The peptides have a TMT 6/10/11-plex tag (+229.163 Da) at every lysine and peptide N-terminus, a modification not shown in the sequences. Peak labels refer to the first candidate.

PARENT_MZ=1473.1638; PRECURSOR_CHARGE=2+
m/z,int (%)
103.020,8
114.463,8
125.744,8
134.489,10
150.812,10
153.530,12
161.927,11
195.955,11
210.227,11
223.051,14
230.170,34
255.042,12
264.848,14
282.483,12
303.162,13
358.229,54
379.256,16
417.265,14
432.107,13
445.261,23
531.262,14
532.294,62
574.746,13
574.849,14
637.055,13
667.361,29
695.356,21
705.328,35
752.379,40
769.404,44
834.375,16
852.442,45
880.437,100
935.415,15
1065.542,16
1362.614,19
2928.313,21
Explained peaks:
b6: 880.437
b3: 532.294
b1: 358.229
a6: 852.442
b5: 752.379
y8: 705.328
intact tag: 230.170
a4: 667.361
b2: 445.261
b4: 695.356
y9: 834.375
y10: 935.415
y6: 531.262
a2: 417.265
Interpretation: QSSYGQPSYNNQGQQNTESSGGQGGR, probability 90%
Mods: only the fixed ones; Formula: C115[13C]4H182N39[15N]O48; Calculated mass: 2944.3135 Da; Backbone bonds with an ion: 10 of 25; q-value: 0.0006; Order not fixed by the main ion series: P7-N16, G21-R26

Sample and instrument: Sample from Canis lupus familiaris. Sample details: strain: MDCK-II. Cleaved with trypsin. Note that the instrument was Orbitrap Fusion Lumos.